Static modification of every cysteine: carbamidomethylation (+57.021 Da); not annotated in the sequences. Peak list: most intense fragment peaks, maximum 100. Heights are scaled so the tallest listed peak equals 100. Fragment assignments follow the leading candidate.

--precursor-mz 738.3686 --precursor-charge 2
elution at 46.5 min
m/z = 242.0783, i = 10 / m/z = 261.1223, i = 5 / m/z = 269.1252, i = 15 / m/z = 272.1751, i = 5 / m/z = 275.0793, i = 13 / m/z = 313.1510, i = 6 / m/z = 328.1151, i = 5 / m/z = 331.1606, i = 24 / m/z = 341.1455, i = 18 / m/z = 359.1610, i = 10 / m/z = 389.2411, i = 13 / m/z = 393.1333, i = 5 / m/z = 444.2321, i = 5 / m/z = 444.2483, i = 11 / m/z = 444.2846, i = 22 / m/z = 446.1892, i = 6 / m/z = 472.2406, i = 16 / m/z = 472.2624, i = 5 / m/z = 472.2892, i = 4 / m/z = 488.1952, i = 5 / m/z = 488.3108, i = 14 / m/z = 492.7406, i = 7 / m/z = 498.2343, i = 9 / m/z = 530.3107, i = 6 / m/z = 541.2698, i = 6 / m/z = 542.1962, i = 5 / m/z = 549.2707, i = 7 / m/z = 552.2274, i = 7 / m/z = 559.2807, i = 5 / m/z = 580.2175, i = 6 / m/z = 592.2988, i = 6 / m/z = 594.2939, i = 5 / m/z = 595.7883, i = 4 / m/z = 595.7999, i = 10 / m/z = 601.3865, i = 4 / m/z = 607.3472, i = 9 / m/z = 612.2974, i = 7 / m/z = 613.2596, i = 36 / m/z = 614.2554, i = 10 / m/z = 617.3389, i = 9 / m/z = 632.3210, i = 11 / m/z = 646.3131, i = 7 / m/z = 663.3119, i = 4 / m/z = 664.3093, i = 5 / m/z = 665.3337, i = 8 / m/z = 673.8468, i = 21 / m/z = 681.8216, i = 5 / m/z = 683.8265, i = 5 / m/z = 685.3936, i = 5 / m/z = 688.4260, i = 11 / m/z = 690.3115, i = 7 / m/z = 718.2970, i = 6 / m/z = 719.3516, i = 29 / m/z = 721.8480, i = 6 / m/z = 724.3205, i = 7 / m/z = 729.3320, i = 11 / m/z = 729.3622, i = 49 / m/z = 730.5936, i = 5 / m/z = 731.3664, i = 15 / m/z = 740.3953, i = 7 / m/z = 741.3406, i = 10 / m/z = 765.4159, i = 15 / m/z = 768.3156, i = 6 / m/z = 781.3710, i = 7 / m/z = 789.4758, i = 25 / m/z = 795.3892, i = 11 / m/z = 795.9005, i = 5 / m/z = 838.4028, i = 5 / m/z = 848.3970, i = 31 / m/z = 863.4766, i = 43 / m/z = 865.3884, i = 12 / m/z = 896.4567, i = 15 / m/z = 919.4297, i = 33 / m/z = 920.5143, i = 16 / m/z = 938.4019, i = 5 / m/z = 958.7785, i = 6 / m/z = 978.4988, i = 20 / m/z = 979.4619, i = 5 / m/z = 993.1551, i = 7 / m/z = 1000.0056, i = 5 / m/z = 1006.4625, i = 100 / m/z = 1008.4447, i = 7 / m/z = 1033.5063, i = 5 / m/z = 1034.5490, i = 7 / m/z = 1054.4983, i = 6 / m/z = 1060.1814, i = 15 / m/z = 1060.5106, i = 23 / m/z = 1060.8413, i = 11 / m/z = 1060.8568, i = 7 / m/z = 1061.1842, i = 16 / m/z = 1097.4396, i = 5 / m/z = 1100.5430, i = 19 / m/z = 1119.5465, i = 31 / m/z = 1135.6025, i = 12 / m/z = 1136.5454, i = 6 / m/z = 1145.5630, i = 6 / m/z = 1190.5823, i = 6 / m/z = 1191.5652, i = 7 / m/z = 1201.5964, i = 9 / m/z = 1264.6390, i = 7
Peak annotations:
* 530.3107 = y5
* 617.3389 = y6
* 863.4766 = y8
* 978.4988 = y9
* 1190.5823 = y11
* 595.7883 = y11++
* 673.8468 = y12++
* 498.2343 = b4
* 613.2596 = b5
* 665.3337 = y12-NH3++
* 269.1252 = b2-NH3
* 729.3622 = prec-H2O++
What it could be:
1) ERPDDFVSNLAGR (99%)
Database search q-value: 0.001

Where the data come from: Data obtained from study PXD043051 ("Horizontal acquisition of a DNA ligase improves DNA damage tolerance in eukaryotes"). This sample is of Adineta vaga origin. Sample details: material: whole animal soluble protein extract. Digestion protease: trypsin. For these measurements the instrument was timsTOF Pro.